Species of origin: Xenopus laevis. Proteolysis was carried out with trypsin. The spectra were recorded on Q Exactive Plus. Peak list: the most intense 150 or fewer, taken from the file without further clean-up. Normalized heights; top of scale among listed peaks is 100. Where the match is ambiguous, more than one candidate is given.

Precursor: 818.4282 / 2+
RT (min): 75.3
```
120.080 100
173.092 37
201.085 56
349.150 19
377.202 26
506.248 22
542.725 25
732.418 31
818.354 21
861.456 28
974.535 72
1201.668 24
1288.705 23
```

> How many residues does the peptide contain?
A total of 14 residues.

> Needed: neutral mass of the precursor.
The neutral mass is 1634.842 Da, from (m/z − 1.00728) × 2.

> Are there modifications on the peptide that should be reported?
No.

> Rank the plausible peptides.
AEFSNLLELLETEK
Certainty: firm, 99%
Other candidates: nothing close

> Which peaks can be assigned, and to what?
120.080	F immonium
173.092	a2
201.085	b2
349.150	internal-FSN
377.202	y3
506.248	y4
732.418	y6
861.456	y7
974.535	y8
1201.668	y10
1288.705	y11

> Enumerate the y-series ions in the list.
y3, y4, y6, y7, y8, y10 and y11.

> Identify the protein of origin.
Kinesin-like protein KIF15-A (kif15-a, Q91785), residues 903 to 916.